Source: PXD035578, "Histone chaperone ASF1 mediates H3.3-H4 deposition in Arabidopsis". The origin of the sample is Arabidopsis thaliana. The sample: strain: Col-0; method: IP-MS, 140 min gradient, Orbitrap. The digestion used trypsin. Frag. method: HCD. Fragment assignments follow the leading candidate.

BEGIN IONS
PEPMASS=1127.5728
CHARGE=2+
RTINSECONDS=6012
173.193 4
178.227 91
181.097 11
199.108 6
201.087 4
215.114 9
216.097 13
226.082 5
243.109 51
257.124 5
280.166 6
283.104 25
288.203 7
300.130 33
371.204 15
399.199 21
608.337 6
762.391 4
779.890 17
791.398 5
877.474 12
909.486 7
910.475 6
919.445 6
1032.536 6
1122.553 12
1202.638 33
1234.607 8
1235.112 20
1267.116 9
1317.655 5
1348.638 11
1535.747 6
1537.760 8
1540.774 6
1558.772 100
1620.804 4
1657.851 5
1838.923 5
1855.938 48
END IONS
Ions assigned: y8 at 919.45, y9 at 1032.54, y11 at 1202.64, y12 at 1317.66, y15 at 1558.77, y15(2+) at 779.89, y16 at 1657.85, y18 at 1855.94, b2 at 243.11, b3 at 300.13, b4 at 399.20, y15-H2O at 1540.77, y18-NH3 at 1838.92, b2-NH3 at 226.08, b3-NH3 at 283.10, a2 at 215.11, a4 at 371.20, int. PT-H2O at 181.10, int. PT at 199.11, int. EA at 201.09, int. QS at 216.10
Leading candidate: [Carbamidomethyl]-NAGVPTVPGSDGLLQSTEEAVR
Confidence in the match: 0.40